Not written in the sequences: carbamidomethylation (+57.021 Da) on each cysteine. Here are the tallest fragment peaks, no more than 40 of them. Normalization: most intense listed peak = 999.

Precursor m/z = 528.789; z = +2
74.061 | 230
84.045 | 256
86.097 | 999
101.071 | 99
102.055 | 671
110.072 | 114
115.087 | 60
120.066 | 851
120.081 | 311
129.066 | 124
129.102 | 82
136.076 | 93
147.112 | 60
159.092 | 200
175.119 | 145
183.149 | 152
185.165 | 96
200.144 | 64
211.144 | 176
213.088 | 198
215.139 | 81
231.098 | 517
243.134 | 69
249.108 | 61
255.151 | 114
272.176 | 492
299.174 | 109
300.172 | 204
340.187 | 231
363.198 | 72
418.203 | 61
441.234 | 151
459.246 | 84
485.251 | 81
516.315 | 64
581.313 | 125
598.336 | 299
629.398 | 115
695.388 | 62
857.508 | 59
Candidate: WILNAPLET (prob. 99%)
Formula: C50H77N11O14
Calculated mass: 1055.5651 Da
Share of listed intensity explained: 75%
Order taken from the database: W1-I2, L3-A5
Peak identities:
ion	m/z
immonium T	74.061
immonium E-18	84.045
immonium L/I	86.097
y1-18	102.055
y1	120.066
immonium W	159.092
int(PL-28)	183.149
int(PL)	211.144
int(LE-28)	215.139
y2-18	231.098
int(LE)	243.134
y2	249.108
a2	272.176
int(LNA)	299.174
b2	300.172
int(PLE)	340.187
y4-18	441.234
y4	459.246
b5-17	581.313
b5	598.336
b6	695.388

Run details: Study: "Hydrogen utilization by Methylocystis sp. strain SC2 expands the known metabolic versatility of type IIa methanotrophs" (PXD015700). Species of origin: Methylocystis hydrogenophila. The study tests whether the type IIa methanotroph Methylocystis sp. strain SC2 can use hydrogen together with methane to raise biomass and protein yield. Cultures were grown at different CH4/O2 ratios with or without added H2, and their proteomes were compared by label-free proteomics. Recorded for this sample: strain: SC2; material: cells. Enzyme used for proteolysis: trypsin. Spectra from Q Exactive.